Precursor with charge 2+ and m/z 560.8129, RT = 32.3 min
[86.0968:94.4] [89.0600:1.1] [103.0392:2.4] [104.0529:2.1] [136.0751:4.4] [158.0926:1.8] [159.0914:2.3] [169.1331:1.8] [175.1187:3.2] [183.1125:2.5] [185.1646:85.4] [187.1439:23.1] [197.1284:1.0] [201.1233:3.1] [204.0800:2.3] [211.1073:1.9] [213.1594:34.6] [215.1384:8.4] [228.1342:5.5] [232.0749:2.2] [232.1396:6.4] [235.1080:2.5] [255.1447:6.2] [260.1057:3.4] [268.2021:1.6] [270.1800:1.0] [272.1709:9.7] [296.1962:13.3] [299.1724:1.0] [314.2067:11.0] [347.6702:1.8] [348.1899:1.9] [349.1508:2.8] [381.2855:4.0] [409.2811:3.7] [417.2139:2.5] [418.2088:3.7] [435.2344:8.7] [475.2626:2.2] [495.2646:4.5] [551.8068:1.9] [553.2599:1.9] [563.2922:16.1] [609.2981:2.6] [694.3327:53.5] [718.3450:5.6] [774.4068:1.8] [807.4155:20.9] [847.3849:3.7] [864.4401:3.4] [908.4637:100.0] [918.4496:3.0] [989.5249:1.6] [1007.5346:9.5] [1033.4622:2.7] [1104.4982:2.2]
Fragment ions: 86.0968 (Imm-L/I); 104.0529 (Imm-M); 136.0751 (Imm-Y); 158.0926 (y1-NH3); 175.1187 (y1); 183.1125 (internal VT-H2O); 185.1646 (a2); 187.1439 (internal TI-CO); 197.1284 (internal TI-H2O); 201.1233 (internal VT); 213.1594 (b2); 215.1384 (internal TI); 255.1447 (y2-NH3); 260.1057 (internal MQ); 272.1709 (y2); 296.1962 (b3-H2O); 314.2067 (b3); 347.6702 (y5^2); 409.2811 (b4-H2O); 418.2088 (y3-NH3); 435.2344 (y3); 495.2646 (y8-H2O^2); 551.8068 (precursor-H2O^2); 563.2922 (y4); 694.3327 (y5); 807.4155 (y6); 908.4637 (y7); 989.5249 (y8-H2O); 1007.5346 (y8)
Sequences that fit:
  IVTIMQYPR [99%]
Modified residues: none
Calculated mass: 1119.6111 Da
Error: +0.2 ppm
Explained intensity: 88%
Backbone bonds with an ion: 8 of 8
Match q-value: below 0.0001
Protein match: Small ribosomal subunit protein uS13 (NEZAVI_LOCUS52, A0A9P0E1R1)
Location: 67-75
Order not shown by the fragments: none
Probably co-isolated: INAYLAWEGADKDGR [z=3] - 228.1342 (b2); 232.1396 (y2); 299.1724 (b3); 475.2626 (y4); 718.3450 (y7); 847.3849 (y8); 1033.4622 (y9); 1104.4982 (y10)

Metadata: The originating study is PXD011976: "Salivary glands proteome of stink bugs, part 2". Sample source (organism): Nezara viridula. Salivary gland proteomes of two phytophagous stink bugs, the invasive brown marmorated stink bug and the native southern green stink bug, were characterised by LC-MS/MS to compare salivary protein functions relevant to plant-insect interactions. This part of the dataset holds the southern green stink bug sample. Recorded for this sample: material: salivary glands; sex and stage: mature female; extract: soluble protein extract, trypsin digest. The digest was prepared with trypsin. Data were collected on Q Exactive Plus.